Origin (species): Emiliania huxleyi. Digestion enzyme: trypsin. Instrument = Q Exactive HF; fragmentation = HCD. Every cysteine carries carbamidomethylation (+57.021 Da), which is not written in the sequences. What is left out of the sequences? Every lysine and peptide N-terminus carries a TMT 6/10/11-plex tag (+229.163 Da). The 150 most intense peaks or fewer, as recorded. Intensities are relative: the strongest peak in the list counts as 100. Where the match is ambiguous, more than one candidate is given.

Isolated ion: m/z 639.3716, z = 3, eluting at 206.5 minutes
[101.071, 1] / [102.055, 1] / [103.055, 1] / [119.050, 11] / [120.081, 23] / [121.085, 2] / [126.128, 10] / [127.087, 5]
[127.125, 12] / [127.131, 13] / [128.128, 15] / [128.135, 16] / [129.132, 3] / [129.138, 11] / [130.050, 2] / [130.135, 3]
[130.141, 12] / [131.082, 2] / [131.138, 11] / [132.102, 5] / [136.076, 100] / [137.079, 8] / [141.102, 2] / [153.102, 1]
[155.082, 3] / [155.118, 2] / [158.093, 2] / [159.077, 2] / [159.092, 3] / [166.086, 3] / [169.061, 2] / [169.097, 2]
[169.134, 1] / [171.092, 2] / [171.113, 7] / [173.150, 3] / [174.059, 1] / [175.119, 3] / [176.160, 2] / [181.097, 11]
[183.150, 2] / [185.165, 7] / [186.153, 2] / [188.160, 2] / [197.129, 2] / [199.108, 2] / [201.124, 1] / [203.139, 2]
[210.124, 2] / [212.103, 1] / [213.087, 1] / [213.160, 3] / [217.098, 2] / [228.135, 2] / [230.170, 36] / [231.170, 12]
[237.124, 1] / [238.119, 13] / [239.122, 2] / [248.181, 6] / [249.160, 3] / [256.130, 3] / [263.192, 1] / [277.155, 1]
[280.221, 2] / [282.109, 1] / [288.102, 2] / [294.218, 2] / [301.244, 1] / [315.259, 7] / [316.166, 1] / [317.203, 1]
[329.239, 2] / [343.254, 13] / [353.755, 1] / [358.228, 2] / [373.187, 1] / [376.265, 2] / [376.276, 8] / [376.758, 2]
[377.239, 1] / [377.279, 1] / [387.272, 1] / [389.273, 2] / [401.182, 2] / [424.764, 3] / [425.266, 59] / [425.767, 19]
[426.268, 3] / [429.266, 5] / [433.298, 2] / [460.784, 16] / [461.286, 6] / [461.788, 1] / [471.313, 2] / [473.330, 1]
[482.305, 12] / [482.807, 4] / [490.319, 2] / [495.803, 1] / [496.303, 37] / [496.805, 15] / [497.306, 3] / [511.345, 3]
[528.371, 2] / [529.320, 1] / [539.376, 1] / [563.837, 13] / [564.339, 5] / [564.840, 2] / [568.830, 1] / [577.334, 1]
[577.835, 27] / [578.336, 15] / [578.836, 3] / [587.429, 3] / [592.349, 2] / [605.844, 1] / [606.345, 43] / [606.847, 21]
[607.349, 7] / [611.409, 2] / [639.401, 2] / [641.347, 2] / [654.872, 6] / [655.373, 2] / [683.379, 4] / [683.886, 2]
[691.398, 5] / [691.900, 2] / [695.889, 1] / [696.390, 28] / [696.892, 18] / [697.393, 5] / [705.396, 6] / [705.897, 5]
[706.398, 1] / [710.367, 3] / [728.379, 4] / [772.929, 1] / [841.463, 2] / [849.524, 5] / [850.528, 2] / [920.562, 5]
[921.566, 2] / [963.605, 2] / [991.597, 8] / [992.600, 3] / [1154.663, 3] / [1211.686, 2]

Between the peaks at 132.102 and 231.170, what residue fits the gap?
Gap of 99.068 observed, consistent with residue mass 99.068 for valine (V).

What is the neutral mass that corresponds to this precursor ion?
1915.093 Da, the result of (m/z minus 1.00728) times 3.

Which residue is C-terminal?
Leucine or isoleucine, symbol L/I.

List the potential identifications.
  KFDAAYGPTYLVL	99%

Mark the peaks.
  136.08 Y immonium
  425.27 b3 2+
  606.35 b7 2+
  496.30 b5 2+
  230.17 whole tag
  696.39 b9-H2O 2+
  577.84 b6 2+
  120.08 F immonium
  606.85 b7 2+ isotope
  425.77 b3 2+ isotope
  696.89 b9-H2O 2+ isotope
  460.78 b4 2+
  128.14 reporter ion
  496.81 b5 2+ isotope
  578.34 b6 2+ isotope
  128.13 reporter ion
  238.12 internal-GPT-H2O
  127.13 reporter ion
  130.14 reporter ion
  127.13 reporter ion
  231.17 y2
  181.10 internal-PT-H2O
  131.14 reporter ion
  129.14 reporter ion
  126.13 reporter ion
  137.08 Y immonium isotope
  991.60 b5
  607.35 b7 2+ 2nd isotope
  171.11 internal-PT-CO
  705.40 b9 2+
  461.29 b4 2+ isotope
  654.87 b8 2+
  849.52 b3
  132.10 y1
  697.39 b9-H2O 2+ 2nd isotope
  920.56 b4
  127.09 internal-GP-CO
  705.90 b9 2+ isotope
  155.08 internal-GP
  497.31 b5 2+ 2nd isotope
  587.43 b1
  213.16 y2-H2O
  249.16 internal-YL-CO
  578.84 b6 2+ 2nd isotope
  256.13 internal-GPT
  992.60 b5 isotope
  426.27 b3 2+ 2nd isotope
  1154.66 b6
  130.14 reporter ion
  129.13 reporter ion
  1211.69 b7
  199.11 internal-PT
  850.53 b3 isotope
  655.37 b8 2+ isotope
  963.61 a5
  921.57 b4 isotope
  121.09 F immonium isotope
  239.12 internal-GPT-H2O isotope
  294.22 b1 2+
  277.16 internal-YL
  461.79 b4 2+ 2nd isotope
  706.40 b9 2+ 2nd isotope
  568.83 b6-H2O 2+

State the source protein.
Geranylgeranyl diphosphate reductase, chloroplastic (EMIHUDRAFT_432259, R1C779), residues 362 to 374.

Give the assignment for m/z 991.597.
That's b5 at m/z 991.597, in other words the first 5 residues (KFDAA), charge 1+.